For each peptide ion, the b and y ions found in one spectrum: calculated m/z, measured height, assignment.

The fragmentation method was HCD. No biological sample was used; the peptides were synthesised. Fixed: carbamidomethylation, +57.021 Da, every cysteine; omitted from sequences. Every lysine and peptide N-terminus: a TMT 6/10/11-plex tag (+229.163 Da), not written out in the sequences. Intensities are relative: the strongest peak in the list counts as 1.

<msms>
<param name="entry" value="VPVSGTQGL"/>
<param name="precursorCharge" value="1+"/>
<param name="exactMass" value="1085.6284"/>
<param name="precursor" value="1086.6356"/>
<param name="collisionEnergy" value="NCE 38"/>
<x>132.1019 317.1819 329.2386 418.2296 426.2914 525.3598 562.2831 612.3918 669.4133 758.4043 770.4610 898.5195 955.5410</x>
<int>0.020 0.050 1.000 0.010 0.130 0.140 0.020 0.070 0.050 0.070 0.030 0.020 0.010</int>
<annotation>"y1" "y3" "b1" "y4" "b2" "b3" "y6" "b4" "b5" "y8" "b6" "b7" "b8"</annotation>
</msms>

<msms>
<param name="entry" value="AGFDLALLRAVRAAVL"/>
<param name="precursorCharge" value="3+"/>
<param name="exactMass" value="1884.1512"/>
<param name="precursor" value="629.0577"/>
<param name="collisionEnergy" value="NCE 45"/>
<x>120.0811 132.1019 231.1703 301.2073 358.2288 428.2798 484.8218 505.2972 529.3456 576.8824 593.8609 620.3242 628.4141 629.3795 633.4244 678.9137 699.4512 733.4082 792.9828 804.4453 917.5294 968.6364 1030.6134</x>
<int>0.130 0.060 0.070 0.120 0.100 0.010 0.030 0.160 0.040 0.140 0.050 1.000 0.050 0.090 0.170 0.050 0.120 0.320 0.010 0.270 0.080 0.010 0.020</int>
<annotation>"immonium F" "y1" "y2" "b1" "b2" "y8²⁺" "y9²⁺" "b3" "y5" "y11²⁺" "b9²⁺" "b4" "y6" "b10²⁺" "y12²⁺" "b11²⁺" "y7" "b5" "y15²⁺" "b6" "b7" "y9" "b8"</annotation>
</msms>

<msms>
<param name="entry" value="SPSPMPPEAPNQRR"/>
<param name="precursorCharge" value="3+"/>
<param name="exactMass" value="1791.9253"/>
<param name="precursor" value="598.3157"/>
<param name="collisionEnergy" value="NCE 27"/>
<x>175.1190 317.2022 335.6908 371.2094 501.2870 532.7834 646.8300 729.3802 738.8724 809.9141 967.5068 1052.5284</x>
<int>0.140 0.220 0.060 1.000 0.130 0.430 0.050 0.480 0.400 0.160 0.050 0.170</int>
<annotation>"y1" "b1" "y5²⁺" "y6²⁺" "b3" "y9²⁺" "y11²⁺" "b5" "y13²⁺" "b13²⁺" "y8" "b8"</annotation>
</msms>

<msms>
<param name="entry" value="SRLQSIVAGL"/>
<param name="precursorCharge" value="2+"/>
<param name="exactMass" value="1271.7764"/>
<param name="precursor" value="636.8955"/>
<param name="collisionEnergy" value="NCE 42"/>
<x>132.1019 189.1234 260.1605 401.2426 457.7847 473.3033 507.3189 542.8375 571.3481 586.3874 800.4876 801.4780 914.5621 956.5887 1013.6305 1141.6891</x>
<int>0.370 0.530 0.090 1.000 0.980 0.090 0.710 0.300 0.190 0.090 0.140 0.570 0.460 0.040 0.140 0.040</int>
<annotation>"y1" "y2" "y3" "b5²⁺" "b6²⁺" "b2" "b7²⁺" "b8²⁺" "b9²⁺" "b3" "y8" "b5" "b6" "y9" "b7" "b9"</annotation>
</msms>

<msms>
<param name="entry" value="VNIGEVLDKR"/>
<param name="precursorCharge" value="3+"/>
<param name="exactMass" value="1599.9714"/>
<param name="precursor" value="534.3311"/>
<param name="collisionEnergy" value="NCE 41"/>
<x>175.1190 266.6920 324.2055 329.2386 430.2818 443.2816 523.3138 532.3768 556.3656 579.8558 613.3871 636.8773 647.4038 742.4297 760.4879 841.4981 859.5563 954.5822 1045.6204 1069.6091 1158.7043 1272.7473</x>
<int>0.140 1.000 0.040 0.110 0.100 0.260 0.020 0.110 0.080 0.050 0.140 0.130 0.010 0.330 0.020 0.090 0.010 0.020 0.100 0.170 0.010 0.030</int>
<annotation>"y1" "y2²⁺" "y3²⁺" "b1" "y5²⁺" "b2" "y7²⁺" "y2" "b3" "y8²⁺" "b4" "y9²⁺" "y3" "b5" "y4" "b6" "y5" "b7" "y7" "b8" "y8" "y9"</annotation>
</msms>

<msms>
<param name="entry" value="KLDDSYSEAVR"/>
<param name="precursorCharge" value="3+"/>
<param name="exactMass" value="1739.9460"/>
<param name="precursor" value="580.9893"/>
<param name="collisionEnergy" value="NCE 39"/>
<x>175.1190 274.1874 294.2177 345.2245 350.7597 408.2732 465.7867 474.2671 509.3027 561.2991 587.4281 590.8344 634.3503 698.8716 724.3624 734.3902 783.9244 811.3945 815.5391 926.4214 930.5660 1017.5981 1041.4484 1154.5323</x>
<int>1.000 0.060 0.230 0.390 0.090 0.820 0.940 0.050 0.270 0.140 0.030 0.250 0.320 0.520 0.070 0.260 0.090 0.350 0.010 0.200 0.020 0.010 0.060 0.060</int>
<annotation>"y1" "y2" "b1²⁺" "y3" "b2²⁺" "b3²⁺" "b4²⁺" "y4" "b5²⁺" "y5" "b1" "b6²⁺" "b7²⁺" "b8²⁺" "y6" "b9²⁺" "b10²⁺" "y7" "b3" "y8" "b4" "b5" "y9" "y10"</annotation>
</msms>

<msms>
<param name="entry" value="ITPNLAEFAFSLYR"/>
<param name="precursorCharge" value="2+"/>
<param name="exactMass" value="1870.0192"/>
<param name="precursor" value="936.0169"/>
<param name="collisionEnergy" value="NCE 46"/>
<x>175.1190 338.1823 343.2543 444.3019 451.2664 538.2984 655.3976 685.3668 756.4039 768.4817 839.5188 903.4723 968.5614 1032.5149 1103.5520 1115.6299 1186.6670 1216.6361 1330.6790 1427.7318 1528.7794</x>
<int>0.680 0.150 1.000 0.520 0.110 0.120 0.600 0.070 0.090 0.250 0.150 0.200 0.270 0.060 0.080 0.030 0.030 0.040 0.020 0.090 0.010</int>
<annotation>"y1" "y2" "b1" "b2" "y3" "y4" "b4" "y5" "y6" "b5" "b6" "y7" "b7" "y8" "y9" "b8" "b9" "y10" "y11" "y12" "y13"</annotation>
</msms>

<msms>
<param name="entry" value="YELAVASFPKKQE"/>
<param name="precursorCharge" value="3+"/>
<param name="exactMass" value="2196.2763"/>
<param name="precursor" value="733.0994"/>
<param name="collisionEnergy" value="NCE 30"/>
<x>393.2336 522.2761 544.3474 617.8817 633.3769 635.3602 661.3976 696.9162 706.3973 746.4504 781.9689 782.9606 805.4657 838.5110 876.5028 903.0323 963.5349 1087.6876 1234.7560</x>
<int>0.260 0.400 1.000 0.340 0.110 0.250 0.310 0.340 0.500 0.270 0.300 0.210 0.330 0.320 0.160 0.240 0.170 0.310 0.040</int>
<annotation>"b1" "b2" "y5²⁺" "y6²⁺" "y3" "b3" "y7²⁺" "y8²⁺" "b4" "y9²⁺" "y10²⁺" "b10²⁺" "b5" "y11²⁺" "b6" "y12²⁺" "b7" "y5" "y6"</annotation>
</msms>

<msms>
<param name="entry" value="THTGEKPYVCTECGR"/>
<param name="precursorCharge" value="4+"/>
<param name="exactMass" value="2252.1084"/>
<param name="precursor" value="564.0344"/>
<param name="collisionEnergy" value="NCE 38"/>
<x>175.1190 232.1404 234.6420 285.1659 313.6766 331.2179 371.5536 378.1979 391.6496 392.1711 403.9046 458.2590 468.2768 491.2818 521.2137 556.8268 569.3245 571.2419 605.3532 622.2614 686.8849 736.4191 749.8708 755.3885 782.2920 814.3922 842.9028 881.3604 893.4267 1044.4237 1141.4764</x>
<int>0.060 0.060 0.140 0.140 0.120 0.100 0.710 0.240 0.040 0.280 0.340 0.390 0.310 0.090 0.270 1.000 0.020 0.040 0.030 0.530 0.290 0.130 0.080 0.080 0.720 0.030 0.100 0.270 0.030 0.070 0.150</int>
<annotation>"y1" "y2" "b2²⁺" "b3²⁺" "b4²⁺" "b1" "b6³⁺" "b5²⁺" "y6²⁺" "y3" "b7³⁺" "b8³⁺" "b2" "b9³⁺" "y4" "b6²⁺" "b3" "y9²⁺" "b7²⁺" "y5" "b8²⁺" "b9²⁺" "y10²⁺" "b5" "y6" "y11²⁺" "y12²⁺" "y7" "y13²⁺" "y8" "y9"</annotation>
</msms>

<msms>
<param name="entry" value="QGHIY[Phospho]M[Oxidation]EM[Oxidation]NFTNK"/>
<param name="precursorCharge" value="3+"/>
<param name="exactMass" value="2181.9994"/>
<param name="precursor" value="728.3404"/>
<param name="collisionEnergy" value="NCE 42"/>
<x>120.0811 276.6582 333.2003 358.2288 376.2757 415.2502 454.7151 490.3187 528.2328 552.3091 591.3663 592.7541 665.3932 738.4348 852.4777 908.4229</x>
<int>0.070 0.460 0.210 0.160 0.320 0.250 0.760 0.350 0.170 1.000 0.420 0.060 0.240 0.140 0.080 0.080</int>
<annotation>"immonium F" "b3²⁺" "b4²⁺" "b1" "y1" "b2" "b5²⁺" "y2" "b6²⁺" "b3" "y3" "b7²⁺" "b4" "y4" "y5" "b5"</annotation>
</msms>

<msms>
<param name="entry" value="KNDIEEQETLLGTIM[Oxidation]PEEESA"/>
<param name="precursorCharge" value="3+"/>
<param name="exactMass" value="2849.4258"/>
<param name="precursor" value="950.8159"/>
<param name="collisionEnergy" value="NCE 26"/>
<x>177.0870 306.1296 408.7526 658.3665 661.2675 722.8878 773.4117 808.3029 816.4980 829.9537 886.4957 915.0065 965.5303 1022.0723 1058.6246 1079.4562 1095.5901 1273.1591</x>
<int>0.043 0.029 0.043 0.057 0.500 0.100 0.271 0.171 0.043 0.457 0.700 0.314 0.329 0.171 0.043 0.071 1.000 0.043</int>
<annotation>"y2" "y3" "b3²⁺" "b7²⁺" "y6" "b8²⁺" "b9²⁺" "y7" "b3" "b10²⁺" "b11²⁺" "b12²⁺" "b13²⁺" "b14²⁺" "b5" "y10" "b15²⁺" "b18²⁺"</annotation>
</msms>

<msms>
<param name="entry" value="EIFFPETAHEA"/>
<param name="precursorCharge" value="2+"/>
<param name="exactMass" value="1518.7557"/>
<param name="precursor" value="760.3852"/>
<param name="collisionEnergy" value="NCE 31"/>
<x>219.0975 356.1565 359.2128 427.1936 472.2969 528.2413 619.3653 651.3400 715.8613 754.3366 766.4337 863.4865 901.4050 992.5291 1048.4734 1093.5768 1161.5575 1164.6139</x>
<int>0.010 0.730 0.140 0.130 0.150 0.110 0.350 0.570 0.890 0.170 1.000 0.010 0.040 0.280 0.040 0.340 0.030 0.910</int>
<annotation>"y2" "y3" "b1" "y4" "b2" "y5" "b3" "b9²⁺" "b10²⁺" "y7" "b4" "b5" "y8" "b6" "y9" "b7" "y10" "b8"</annotation>
</msms>

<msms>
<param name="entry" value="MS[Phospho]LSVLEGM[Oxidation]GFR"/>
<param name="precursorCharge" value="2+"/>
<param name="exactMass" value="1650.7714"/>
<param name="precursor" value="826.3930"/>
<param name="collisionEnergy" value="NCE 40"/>
<x>175.1190 322.1874 361.2107 379.2088 528.2090 583.2657 641.2931 827.3936 940.4776 1011.4928</x>
<int>1.000 0.300 0.900 0.630 0.080 0.110 0.030 0.090 0.080 0.040</int>
<annotation>"y1" "y2" "b1" "y3" "b2" "y5" "b3" "b5" "b6" "y9"</annotation>
</msms>

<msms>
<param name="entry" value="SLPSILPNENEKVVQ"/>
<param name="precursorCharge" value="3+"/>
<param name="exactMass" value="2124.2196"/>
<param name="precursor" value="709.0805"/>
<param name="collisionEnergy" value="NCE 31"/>
<x>147.0764 246.1448 430.2863 614.3711 643.3511 702.4711 727.4551 840.5392 891.0141 940.5483 945.5566 990.0825 1285.6949</x>
<int>0.235 0.177 0.235 0.294 0.353 0.118 1.000 0.941 0.177 0.177 0.118 0.118 0.177</int>
<annotation>"y1" "y2" "b2" "b4" "y9²⁺" "y4" "b5" "b6" "b12²⁺" "b13²⁺" "y6" "b14²⁺" "y9"</annotation>
</msms>